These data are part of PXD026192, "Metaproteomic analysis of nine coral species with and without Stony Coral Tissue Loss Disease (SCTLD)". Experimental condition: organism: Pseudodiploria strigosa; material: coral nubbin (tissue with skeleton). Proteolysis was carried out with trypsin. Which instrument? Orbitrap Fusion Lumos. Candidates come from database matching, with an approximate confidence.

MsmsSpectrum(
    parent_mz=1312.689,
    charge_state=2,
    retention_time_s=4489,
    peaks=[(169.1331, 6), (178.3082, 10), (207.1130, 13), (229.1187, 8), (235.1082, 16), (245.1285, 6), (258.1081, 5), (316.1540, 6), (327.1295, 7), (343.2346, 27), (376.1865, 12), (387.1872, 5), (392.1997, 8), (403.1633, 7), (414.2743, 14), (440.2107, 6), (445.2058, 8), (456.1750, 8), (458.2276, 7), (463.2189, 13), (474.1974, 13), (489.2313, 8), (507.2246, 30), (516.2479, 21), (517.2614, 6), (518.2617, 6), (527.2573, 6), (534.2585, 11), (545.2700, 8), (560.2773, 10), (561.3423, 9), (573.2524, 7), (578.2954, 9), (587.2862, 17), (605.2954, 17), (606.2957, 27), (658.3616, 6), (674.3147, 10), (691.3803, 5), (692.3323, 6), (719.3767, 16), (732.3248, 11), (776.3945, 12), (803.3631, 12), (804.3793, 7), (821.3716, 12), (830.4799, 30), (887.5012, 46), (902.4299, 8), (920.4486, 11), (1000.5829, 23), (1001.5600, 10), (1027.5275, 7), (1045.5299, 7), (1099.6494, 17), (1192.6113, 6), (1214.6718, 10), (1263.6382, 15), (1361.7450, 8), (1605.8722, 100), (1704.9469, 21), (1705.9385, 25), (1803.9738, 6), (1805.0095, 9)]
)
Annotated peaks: y3 +PVK (343.2346) | y4 +A (414.2743) | y5 +F (561.3423) | y8 +PTA (830.4799) | y9 +G (887.5012) | y10 +L (1000.5829) | y11 +V (1099.6494) | y12 +D (1214.6718) | y13 +F (1361.7450) | y15 +PF (1605.8722) | y16 +V (1704.9469) | b2 +SF (235.1082) | b4 +LD (463.2189) | b5 +A (534.2585) | b6 +A (605.2954) | b7 +S (692.3323) | b8 +E (821.3716) | b9 +V (920.4486) | b12 +VPF (1263.6382) | b4-H2O (445.2058) | b5-H2O (516.2479) | b6-H2O (587.2862) | b7-H2O (674.3147) | b8-H2O (803.3631) | b9-H2O (902.4299) | a2 (207.1130) | int(LD) (229.1187) | int(PF) (245.1285) | int(DAA) (258.1081) | int(SEV) (316.1540) | int(FLD) (376.1865) | int(ASEV) (387.1872) | int(PFF) (392.1997) | int(PFFD) (507.2246) | int(PFFDV) (606.2957) | int(PFFDVL) (719.3767) | y16 isotope (1705.9385)
Best candidate: SFLDAASEVVPFFDVLGPTAFAPVK
Probability: 99%
Mods: none; Formula: C126H186N26O35; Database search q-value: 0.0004; Measured neutral mass: 2623.363 Da; Order taken from the database: S1-F2, L3-D4, P11-F12, P18-A20, P23-K25